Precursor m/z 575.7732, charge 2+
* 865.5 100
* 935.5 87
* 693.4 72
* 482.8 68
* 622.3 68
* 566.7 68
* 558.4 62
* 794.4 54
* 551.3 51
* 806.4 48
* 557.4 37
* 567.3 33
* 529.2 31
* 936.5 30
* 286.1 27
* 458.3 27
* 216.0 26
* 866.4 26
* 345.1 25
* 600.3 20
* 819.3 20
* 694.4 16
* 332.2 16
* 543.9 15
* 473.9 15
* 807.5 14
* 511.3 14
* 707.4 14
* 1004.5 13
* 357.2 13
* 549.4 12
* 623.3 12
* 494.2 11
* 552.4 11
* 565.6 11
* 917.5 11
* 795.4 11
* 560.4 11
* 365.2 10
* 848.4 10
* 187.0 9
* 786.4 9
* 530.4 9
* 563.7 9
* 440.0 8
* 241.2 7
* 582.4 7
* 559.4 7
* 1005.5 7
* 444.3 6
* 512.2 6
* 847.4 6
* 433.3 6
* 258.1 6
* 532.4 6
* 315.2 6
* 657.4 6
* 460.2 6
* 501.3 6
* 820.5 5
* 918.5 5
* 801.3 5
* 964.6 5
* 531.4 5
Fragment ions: b2 187.0, b3 286.1, y3-NH3 315.2, y3 332.2, b4 357.2, y8++ 433.3, b5 444.3, y9-H2O++ 473.9, y9++ 482.8, y5 560.4, parent-H2O++ 566.7, y6 707.4, y7 794.4, y7 M+1 795.4, b8-H2O 801.3, b8 819.3, b8 M+1 820.5, y8-H2O 847.4, y8-NH3 or a9 848.4, y8 865.5, y8 M+1 866.4, y9 964.6, b10 1004.5, b10 M+1 1005.5
Top candidate: DAVASM(ox)DLGQK
ID confidence: 99%
Modified residues: oxidation on M6
Calculated mass: 1149.5336 Da
Matched intensity: 38%
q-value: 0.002
Neutral mass: 1149.532 Da

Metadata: Protease: trypsin. These are CID spectra acquired on LTQ Orbitrap Velos. Fragment tolerance: 0.5 m/z.